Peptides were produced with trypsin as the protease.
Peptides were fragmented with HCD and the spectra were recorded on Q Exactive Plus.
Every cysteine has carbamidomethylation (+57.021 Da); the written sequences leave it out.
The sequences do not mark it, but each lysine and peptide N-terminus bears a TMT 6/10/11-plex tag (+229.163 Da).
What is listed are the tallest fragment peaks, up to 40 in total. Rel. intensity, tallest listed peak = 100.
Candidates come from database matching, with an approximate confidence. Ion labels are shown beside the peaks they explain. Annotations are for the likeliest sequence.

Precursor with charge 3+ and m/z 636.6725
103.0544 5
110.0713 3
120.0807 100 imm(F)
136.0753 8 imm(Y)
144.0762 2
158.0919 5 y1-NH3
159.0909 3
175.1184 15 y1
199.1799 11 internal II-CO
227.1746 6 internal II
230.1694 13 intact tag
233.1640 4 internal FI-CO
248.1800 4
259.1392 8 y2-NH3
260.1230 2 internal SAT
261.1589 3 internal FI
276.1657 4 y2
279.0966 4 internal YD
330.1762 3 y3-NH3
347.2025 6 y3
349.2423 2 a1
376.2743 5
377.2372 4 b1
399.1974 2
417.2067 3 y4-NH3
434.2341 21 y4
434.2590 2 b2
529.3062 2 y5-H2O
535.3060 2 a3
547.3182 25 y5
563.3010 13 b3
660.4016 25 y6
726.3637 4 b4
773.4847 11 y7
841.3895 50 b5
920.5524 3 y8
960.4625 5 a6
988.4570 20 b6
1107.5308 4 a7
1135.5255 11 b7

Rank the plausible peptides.
FGEYDFFIIISATR
Estimated probability: 99%

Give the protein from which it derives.
T-cell-specific guanine nucleotide triphosphate-binding protein 1 (Tgtp1, Q62293), residues 133 to 146; number of other genes with the same peptide: 12.

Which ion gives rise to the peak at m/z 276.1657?
At m/z 276.1657: y2, corresponding to the last 2 residues (TR), charge 1+.